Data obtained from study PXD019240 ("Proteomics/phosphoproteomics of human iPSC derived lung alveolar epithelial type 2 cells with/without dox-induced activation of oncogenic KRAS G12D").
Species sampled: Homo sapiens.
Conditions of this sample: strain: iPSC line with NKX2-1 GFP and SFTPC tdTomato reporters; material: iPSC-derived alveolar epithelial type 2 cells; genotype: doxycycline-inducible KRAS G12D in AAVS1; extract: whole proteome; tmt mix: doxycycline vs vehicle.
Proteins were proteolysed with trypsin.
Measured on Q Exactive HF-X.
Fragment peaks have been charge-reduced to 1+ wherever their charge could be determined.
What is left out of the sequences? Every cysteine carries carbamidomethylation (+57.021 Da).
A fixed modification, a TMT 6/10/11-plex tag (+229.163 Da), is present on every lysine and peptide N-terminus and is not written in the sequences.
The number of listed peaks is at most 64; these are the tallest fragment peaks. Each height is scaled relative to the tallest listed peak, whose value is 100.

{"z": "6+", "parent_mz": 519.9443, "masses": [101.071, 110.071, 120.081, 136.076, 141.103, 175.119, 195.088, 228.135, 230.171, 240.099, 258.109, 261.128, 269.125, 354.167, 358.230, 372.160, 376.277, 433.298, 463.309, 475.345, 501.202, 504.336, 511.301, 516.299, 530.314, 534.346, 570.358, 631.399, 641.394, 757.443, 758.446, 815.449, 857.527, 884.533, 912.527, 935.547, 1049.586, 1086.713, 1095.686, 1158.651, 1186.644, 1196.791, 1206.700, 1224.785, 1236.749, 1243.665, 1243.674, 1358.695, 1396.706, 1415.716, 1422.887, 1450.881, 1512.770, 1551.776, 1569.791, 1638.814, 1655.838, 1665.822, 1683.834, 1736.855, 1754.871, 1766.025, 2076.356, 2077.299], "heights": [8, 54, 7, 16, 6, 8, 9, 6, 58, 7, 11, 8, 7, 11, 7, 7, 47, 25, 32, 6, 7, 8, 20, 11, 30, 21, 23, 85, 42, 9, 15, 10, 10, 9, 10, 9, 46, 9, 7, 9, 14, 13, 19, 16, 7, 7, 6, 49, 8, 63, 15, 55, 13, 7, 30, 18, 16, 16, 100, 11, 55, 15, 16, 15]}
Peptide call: GRPAPGFHHGDGPGNAVQEIM(+15.99)IPASK (firm, 99%)
Modified residues: oxidation on M21
Formula: C131[13C]8H218N38[15N]2O39S
Calculated mass: 3113.6235 Da
Error: -0.4 ppm
Neutral mass: 3113.622 Da
Residues whose order the peaks leave open: G1-F7, V17-I22
Labelled peaks: Imm-Q at 101.071; Imm-H at 110.071; Imm-F at 120.081; int(HG) at 195.088; int(VQ) at 228.135; cleaved tag at 230.171; int(QE-H2O) at 240.099; int(QE) at 258.109; int(IM(+15.99)) at 261.128; int(PGN) at 269.125; y1+ at 376.277; y2+ at 463.309; y3+ at 534.346; y4+ at 631.399; a7+ at 884.533; b7+ at 912.527; b8+ at 1049.586; a9+ at 1158.651; b9+ at 1186.644; b10+ at 1243.665; b11+ at 1358.695; b12+ at 1415.716; b13+ at 1512.770; b14-H2O+ at 1551.776; b14+ at 1569.791; a15+ at 1655.838; b15-H2O+ at 1665.822; b15+ at 1683.834; b16-H2O+ at 1736.855; b16+ at 1754.871